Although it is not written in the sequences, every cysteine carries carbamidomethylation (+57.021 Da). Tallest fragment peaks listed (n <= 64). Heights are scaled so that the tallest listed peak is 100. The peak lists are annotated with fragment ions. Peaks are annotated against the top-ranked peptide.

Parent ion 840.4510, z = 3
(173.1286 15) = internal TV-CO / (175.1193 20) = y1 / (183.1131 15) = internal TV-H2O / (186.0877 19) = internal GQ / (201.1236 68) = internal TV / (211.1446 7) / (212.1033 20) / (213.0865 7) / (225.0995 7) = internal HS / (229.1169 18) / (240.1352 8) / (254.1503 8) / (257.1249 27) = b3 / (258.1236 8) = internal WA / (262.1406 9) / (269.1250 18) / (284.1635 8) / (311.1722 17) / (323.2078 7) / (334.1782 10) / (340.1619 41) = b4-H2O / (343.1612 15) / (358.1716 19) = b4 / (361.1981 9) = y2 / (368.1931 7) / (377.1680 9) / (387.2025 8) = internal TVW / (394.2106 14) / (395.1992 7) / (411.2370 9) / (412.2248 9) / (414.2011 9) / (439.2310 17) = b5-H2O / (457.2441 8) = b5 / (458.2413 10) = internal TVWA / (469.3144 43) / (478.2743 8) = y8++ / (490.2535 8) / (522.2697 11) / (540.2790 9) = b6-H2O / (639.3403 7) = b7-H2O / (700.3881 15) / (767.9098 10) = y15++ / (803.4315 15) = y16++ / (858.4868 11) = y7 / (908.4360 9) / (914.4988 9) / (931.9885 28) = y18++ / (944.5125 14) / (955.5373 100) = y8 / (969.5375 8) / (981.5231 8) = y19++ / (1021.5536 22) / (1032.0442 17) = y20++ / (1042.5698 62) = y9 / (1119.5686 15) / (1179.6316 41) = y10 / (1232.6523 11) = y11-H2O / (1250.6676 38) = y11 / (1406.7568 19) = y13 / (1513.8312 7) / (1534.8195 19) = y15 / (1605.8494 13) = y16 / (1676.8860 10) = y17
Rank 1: AGQTVTVWAAGAGVAHSPPSTLVWR
Confidence: confident
Modifications: none | Cleavages seen: 16 of 24 | From protein: Lamin B2 (LMNB2, A0ABI7YKX7) | Position in protein: 608-632 | Species: Felis catus | Residues the ladder does not order: A1-Q3, G11-A12, G13-V14, P19-V23
Another precursor seems to contribute: DINAYNGQEPTEKLPFPIIDDK/3 at m/z 839.76, with b2 229.1169 | y2 262.1406 | b3 343.1612 | y3 377.1680 | b4 414.2011 | y4 490.2535 | y6 700.3881 | y8 944.5125

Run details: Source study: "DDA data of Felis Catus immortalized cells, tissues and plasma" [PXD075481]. The analysed material came from Felis catus. Sample details: material: brain tissue; health: healthy. Enzyme used for proteolysis: trypsin. Mass spectrometer: Q Exactive HF. Fragmentation method: HCD.